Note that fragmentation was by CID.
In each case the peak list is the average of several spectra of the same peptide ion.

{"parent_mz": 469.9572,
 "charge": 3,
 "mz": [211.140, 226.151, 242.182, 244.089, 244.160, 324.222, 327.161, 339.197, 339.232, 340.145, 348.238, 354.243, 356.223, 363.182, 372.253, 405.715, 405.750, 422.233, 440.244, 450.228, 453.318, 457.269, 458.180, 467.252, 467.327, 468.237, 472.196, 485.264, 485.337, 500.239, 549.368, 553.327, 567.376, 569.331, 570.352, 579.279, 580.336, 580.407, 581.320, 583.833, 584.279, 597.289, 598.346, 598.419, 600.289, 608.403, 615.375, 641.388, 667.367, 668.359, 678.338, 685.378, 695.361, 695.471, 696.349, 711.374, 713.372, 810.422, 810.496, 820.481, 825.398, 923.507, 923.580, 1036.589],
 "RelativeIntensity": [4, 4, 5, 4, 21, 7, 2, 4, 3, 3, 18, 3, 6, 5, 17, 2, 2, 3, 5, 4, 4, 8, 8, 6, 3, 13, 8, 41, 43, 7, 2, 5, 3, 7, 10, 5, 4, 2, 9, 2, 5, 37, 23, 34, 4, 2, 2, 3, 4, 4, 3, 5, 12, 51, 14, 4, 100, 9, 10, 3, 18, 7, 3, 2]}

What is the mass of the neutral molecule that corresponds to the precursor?
1406.850 Da, calculated as (m/z − 1.00728) × 3.

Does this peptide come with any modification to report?
Nope.

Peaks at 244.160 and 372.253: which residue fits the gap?
Measured gap 128.093 versus residue mass 128.095: a match to lysine (K).

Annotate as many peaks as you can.
int(PL) = 211.140, y2-18 = 226.151, b2 = 242.182, int(NE) = 244.089, y2 = 244.160, int(PLL) = 324.222, b3-17 = 339.197, int(LKP) = 339.232, y6(2+) = 348.238, y3-18 = 354.243, b3 = 356.223, y3 = 372.253, b7(2+) = 405.715, y7(2+) = 405.750, a4 = 457.269, b4-18 = 467.252, y4-18 = 467.327, b4-17 = 468.237, int(NELD) = 472.196, b4 = 485.264, y4 = 485.337, int(PLLKP) = 549.368, a5 = 570.352, b5-18 = 580.336, b5-17 = 581.320, y10(2+) = 583.833, b5 = 598.346, y5 = 598.419, a6 = 685.378, b6-18 = 695.361, y6 = 695.471, b6-17 = 696.349, b6 = 713.372, b7 = 810.422, y7 = 810.496, b8 = 923.507, y8 = 923.580, b9 = 1036.589

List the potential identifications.
KLNELDPLLKPK
Conf.: very strong, 99%
Lower-ranked matches: none close

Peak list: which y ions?
y2, y3, y4, y5, y6, y7, y8 and y10.

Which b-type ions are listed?
b2, b3, b4, b5, b6, b7, b8 and b9.

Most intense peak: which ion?
The ion b6 accounts for m/z 713.372: the first 6 residues (KLNELD), charge 1+.